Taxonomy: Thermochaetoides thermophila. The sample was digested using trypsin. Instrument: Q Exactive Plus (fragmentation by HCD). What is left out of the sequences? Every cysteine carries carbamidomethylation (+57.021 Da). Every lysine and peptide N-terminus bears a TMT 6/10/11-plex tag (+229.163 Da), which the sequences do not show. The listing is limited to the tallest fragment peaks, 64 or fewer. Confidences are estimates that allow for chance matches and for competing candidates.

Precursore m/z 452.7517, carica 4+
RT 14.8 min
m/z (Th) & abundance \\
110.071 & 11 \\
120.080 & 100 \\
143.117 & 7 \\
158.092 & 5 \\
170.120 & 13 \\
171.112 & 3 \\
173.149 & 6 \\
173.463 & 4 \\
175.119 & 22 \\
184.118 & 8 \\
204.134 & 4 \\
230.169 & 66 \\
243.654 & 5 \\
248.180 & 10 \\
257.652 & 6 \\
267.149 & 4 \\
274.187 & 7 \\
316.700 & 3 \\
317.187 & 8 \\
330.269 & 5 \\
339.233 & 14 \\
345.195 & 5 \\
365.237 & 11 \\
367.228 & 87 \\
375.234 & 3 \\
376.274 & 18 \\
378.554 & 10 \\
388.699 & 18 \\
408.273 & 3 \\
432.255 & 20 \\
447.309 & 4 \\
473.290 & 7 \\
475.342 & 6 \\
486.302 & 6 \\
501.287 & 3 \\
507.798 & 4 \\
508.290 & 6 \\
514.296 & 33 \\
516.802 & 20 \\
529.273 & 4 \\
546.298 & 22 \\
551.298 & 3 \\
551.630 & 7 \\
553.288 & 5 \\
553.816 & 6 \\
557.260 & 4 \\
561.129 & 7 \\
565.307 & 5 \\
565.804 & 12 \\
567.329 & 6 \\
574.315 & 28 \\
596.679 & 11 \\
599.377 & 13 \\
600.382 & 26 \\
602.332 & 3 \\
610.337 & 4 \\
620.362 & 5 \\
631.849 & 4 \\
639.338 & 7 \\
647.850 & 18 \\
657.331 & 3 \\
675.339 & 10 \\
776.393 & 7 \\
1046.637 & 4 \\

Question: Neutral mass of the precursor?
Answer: Evaluating 4 × (m/z − 1.00728) gives 1806.978 Da.

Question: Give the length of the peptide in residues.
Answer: Number of residues: 11.

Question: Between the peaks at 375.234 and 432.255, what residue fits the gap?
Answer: The two peaks differ by 57.021; this matches glycine (G), residue mass 57.021.

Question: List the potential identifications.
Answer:
1. HFFDKENGTVR (0.99)

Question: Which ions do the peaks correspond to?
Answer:
m/z 110.071: Imm-H
m/z 120.080: Imm-F
m/z 158.092: y1-NH3
m/z 175.119: y1
m/z 184.118: b1++
m/z 230.169: whole tag
m/z 257.652: b2++
m/z 274.187: y2
m/z 339.233: a1
m/z 367.228: b1
m/z 375.234: y3
m/z 378.554: b5+++
m/z 388.699: b4++
m/z 432.255: y4
m/z 473.290: DK internal
m/z 486.302: a2
m/z 507.798: y7-H2O++
m/z 508.290: y7-NH3++
m/z 514.296: b2
m/z 516.802: y7++
m/z 529.273: y5-NH3
m/z 546.298: y5
m/z 565.307: y8-H2O++
m/z 565.804: y8-NH3++
m/z 567.329: b5++
m/z 574.315: y8++
m/z 602.332: DKE internal
m/z 620.362: FDK internal
m/z 631.849: b6++
m/z 639.338: y9-NH3++
m/z 647.850: y9++
m/z 657.331: y6-H2O
m/z 675.339: y6
m/z 776.393: b4

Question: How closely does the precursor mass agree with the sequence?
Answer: The m/z should be 452.7518 in theory, so the error is -0.3 ppm.

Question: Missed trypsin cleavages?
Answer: 1 missed, following K5.